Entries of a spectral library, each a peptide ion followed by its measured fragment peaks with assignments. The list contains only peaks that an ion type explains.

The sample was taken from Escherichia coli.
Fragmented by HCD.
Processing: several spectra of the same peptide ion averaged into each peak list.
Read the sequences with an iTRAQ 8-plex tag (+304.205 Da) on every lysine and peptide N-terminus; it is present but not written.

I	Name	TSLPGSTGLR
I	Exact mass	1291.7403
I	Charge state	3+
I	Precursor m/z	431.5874
Peak m/z	rel_int (%)	assignment
158.093	19	y1-NH3
175.120	47	y1
242.115	11	int. PGS
305.210	19	intact tag
328.199	9	y3-NH3
344.194	32	y7++
345.227	11	y3
406.259	25	b1
446.276	12	y4
465.297	16	a2
475.281	77	b2-H2O
493.293	69	b2
533.309	29	y5
572.320	9	y6-H2O
578.379	11	a3
588.365	12	b3-H2O
590.328	100	y6
606.376	9	b3
687.382	91	y7
Match confidence: high, 99%

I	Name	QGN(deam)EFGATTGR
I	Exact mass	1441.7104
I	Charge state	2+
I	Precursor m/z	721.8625
Peak m/z	rel_int (%)	assignment
158.093	26	y1-NH3
175.120	63	y1
215.115	12	y2-NH3
232.142	10	y2
305.211	49	intact tag
316.163	15	y3-NH3
405.275	12	a1
433.270	68	b1
490.295	14	b2
562.299	23	y6
605.320	41	b3
709.365	30	y7
713.350	18	p-NH3++
734.361	20	b4
820.399	12	y8-H2O
838.411	100	y8
938.456	7	b6
953.439	28	y9
1009.490	9	b7
1010.458	60	y10
Match confidence: high, 99%

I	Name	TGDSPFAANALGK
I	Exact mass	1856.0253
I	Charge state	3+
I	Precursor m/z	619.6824
Peak m/z	rel_int (%)	assignment
305.211	54	intact tag
451.316	93	y1
508.338	100	y2
578.301	19	b3
621.425	54	y3
647.326	26	b4-H2O
665.339	46	b4
909.463	35	b6
910.481	28	b6 iso1
Match confidence: high, 99%